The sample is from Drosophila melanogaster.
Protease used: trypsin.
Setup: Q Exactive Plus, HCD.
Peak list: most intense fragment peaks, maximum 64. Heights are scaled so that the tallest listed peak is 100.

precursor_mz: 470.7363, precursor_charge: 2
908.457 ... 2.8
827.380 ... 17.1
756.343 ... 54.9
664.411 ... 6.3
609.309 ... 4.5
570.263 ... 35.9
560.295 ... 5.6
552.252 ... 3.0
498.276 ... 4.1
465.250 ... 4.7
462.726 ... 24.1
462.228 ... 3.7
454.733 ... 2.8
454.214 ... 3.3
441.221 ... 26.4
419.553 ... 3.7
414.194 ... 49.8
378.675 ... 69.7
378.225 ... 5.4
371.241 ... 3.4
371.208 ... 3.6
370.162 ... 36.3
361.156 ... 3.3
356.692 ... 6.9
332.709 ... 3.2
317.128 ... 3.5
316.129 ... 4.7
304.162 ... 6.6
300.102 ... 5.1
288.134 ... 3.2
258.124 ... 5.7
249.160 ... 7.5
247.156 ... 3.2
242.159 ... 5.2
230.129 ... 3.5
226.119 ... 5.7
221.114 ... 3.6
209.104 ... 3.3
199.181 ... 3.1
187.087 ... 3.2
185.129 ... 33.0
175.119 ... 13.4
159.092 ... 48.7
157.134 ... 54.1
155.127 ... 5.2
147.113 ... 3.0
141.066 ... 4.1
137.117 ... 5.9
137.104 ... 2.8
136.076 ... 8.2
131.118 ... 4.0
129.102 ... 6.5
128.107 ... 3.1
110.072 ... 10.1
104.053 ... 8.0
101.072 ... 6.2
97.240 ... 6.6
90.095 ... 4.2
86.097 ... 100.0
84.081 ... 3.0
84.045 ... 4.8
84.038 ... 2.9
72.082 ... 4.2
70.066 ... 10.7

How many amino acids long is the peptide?
7 residues.

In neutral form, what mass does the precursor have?
Take the m/z, subtract 1.00728, multiply what remains by 2, and you get 939.458 Da.

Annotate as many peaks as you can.
175.119 is y1, 304.162 is y2, 441.221 is y3, 570.263 is y4, 756.343 is y5, 378.675 is y5++, 827.380 is y6, 414.194 is y6++, 185.129 is b2, 371.208 is b3, 552.252 is y4-H2O, 370.162 is y5-NH3++, 157.134 is a2, 230.129 is int. AW-CO, 258.124 is int. AW, 288.134 is int. WE-CO, 316.129 is int. WE, 84.045 is immonium E-H2O, 86.097 is immonium L/I, 110.072 is immonium H, 159.092 is immonium W

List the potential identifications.
LAWEHER
Probability correct: 99%
Competing matches: none in contention

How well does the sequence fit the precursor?
Using the theoretical m/z of 470.7354, one obtains an error of +1.9 ppm.